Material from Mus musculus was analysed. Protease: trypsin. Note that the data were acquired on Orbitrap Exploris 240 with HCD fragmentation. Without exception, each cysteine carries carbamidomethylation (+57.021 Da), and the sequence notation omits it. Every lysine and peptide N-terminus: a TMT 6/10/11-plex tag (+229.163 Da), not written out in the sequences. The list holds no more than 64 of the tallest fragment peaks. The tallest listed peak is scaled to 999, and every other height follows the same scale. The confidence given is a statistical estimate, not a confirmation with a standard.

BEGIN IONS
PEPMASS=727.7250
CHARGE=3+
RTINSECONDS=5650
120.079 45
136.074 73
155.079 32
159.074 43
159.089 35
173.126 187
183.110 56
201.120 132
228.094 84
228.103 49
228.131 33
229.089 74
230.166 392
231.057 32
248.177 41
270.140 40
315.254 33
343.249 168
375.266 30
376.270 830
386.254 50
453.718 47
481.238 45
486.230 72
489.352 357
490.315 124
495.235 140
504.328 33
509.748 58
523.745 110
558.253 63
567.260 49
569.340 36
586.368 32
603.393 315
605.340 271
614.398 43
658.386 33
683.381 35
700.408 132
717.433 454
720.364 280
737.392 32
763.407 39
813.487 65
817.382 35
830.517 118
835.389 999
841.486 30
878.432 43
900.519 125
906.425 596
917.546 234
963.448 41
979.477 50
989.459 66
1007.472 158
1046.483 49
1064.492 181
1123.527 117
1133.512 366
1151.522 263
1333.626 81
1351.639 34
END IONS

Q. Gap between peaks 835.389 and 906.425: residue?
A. The spacing of 71.036 matches alanine (A), whose residue mass is 71.037.

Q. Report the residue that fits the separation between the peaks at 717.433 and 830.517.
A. The spacing comes out at 113.084. That corresponds to leucine or isoleucine (L/I), residue mass 113.084.

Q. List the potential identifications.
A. LFDDDATGSISLNNIK - very high, 99%

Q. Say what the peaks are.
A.
y1: 376.270
y2: 489.352
y3: 603.393
y4: 717.433
y5: 830.517
y6: 917.546
b1: 343.249
b2: 490.315
b3: 605.340
b4: 720.364
b5: 835.389
b6: 906.425
b7: 1007.472
b8: 1064.492
b9: 1151.522
b11: 1351.639
y3-NH3: 586.368
y4-NH3: 700.408
y5-NH3: 813.487
y6-NH3: 900.519
b5-H2O: 817.382
b7-H2O: 989.459
b8-H2O: 1046.483
b9-H2O: 1133.512
b11-H2O: 1333.626
a1: 315.254
a6: 878.432
a7: 979.477
a9: 1123.527
int. TG: 159.074
int. SI-CO: 173.126
int. SI-H2O: 183.110
int. SI: 201.120
int. LN: 228.131
int. NN: 229.089
int. DD: 231.057
F immonium: 120.079
intact tag: 230.166